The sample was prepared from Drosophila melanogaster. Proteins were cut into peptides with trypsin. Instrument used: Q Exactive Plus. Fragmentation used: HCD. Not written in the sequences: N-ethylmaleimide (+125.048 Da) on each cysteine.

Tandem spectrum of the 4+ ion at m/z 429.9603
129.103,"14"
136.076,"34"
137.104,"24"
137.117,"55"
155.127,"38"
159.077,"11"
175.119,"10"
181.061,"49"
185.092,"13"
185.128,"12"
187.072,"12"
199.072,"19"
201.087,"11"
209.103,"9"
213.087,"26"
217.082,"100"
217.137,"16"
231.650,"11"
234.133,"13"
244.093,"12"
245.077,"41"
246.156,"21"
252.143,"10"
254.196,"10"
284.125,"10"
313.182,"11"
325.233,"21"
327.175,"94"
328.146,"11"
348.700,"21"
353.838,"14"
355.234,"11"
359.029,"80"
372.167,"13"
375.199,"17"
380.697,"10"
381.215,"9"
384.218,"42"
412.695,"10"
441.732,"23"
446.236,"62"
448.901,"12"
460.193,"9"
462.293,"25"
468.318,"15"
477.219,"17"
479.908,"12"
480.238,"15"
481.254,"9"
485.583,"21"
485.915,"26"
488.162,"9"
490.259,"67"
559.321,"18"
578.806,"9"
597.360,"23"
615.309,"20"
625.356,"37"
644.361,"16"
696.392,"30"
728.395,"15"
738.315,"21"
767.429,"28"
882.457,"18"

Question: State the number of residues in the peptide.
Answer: 15 residues.

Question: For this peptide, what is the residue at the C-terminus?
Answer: Residue: lysine (K).

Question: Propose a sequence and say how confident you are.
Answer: DEQDK[+8.0142]NPDAAYHAVK[+8.0142]
ID confidence: 99%

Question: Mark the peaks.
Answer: 217.082 (a2); 327.175 (y9 3+); 490.259 (y9 2+); 137.117 (y1-H2O); 384.218 (y7 2+); 245.077 (b2); 155.127 (y1); 625.356 (y5); 136.076 (immonium Y); 696.392 (y6); 767.429 (y7); 213.087 (internal-PD); 462.293 (y4); 441.732 (y8 2+); 738.315 (b6); 348.700 (y6 2+); 325.233 (y3); 882.457 (y8); 185.092 (internal-PD-CO); 372.167 (internal-AYH); 448.901 (y12 3+); 187.072 (internal-DA); 244.093 (internal-QD); 159.077 (internal-DA-CO); 313.182 (y5 2+); 231.650 (y4 2+); 252.143 (internal-DK[+8.0142]); 254.196 (y2); 284.125 (internal-PDA); 488.162 (b4); 209.103 (internal-HA); 481.254 (y9-H2O 2+)

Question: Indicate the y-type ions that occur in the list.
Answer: y1, y2, y3, y4, y5, y6, y7, y8, y9 and y12.

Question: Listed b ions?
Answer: b2, b4 and b6.

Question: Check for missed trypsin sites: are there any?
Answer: No site was missed.